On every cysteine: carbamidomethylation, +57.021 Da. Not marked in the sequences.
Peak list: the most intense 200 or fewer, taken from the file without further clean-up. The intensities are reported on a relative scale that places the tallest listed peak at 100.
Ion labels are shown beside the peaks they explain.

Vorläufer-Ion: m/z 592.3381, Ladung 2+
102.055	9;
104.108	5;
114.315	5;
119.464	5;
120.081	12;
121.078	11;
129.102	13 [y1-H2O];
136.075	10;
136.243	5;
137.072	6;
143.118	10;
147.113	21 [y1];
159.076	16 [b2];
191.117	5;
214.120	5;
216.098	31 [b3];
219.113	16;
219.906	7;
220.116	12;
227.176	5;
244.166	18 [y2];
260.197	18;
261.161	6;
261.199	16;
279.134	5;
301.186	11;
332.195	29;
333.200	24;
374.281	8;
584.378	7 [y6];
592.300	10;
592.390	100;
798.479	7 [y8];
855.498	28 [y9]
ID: TGGLGDVVGALPK
Confidence: 0.99
Alternatives: none
Mods: none; Formula: C52H90N14O17; Calculated mass: 1182.6608 Da; Precursor error: +0.7 ppm; Explained intensity: 29%; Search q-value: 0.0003; Neutral mass: 1182.662 Da; Order not shown by the fragments: T1-G2, D6-V7, V8-L11

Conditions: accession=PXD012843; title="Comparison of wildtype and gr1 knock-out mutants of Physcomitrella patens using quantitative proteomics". The sample originates from Physcomitrium patens. The study asks how loss of the plastid/mitochondrial glutathione reductase GR1 affects the moss proteome and redox balance. Wild-type background (redox sensor line) and gr1 knockout protonema were metabolically labelled with 15N and mixed, under low light or after 1 h of high light, with one label swap per light condition. enzyme=trypsin. The fragmentation method was HCD, and the measurements were made on Q Exactive.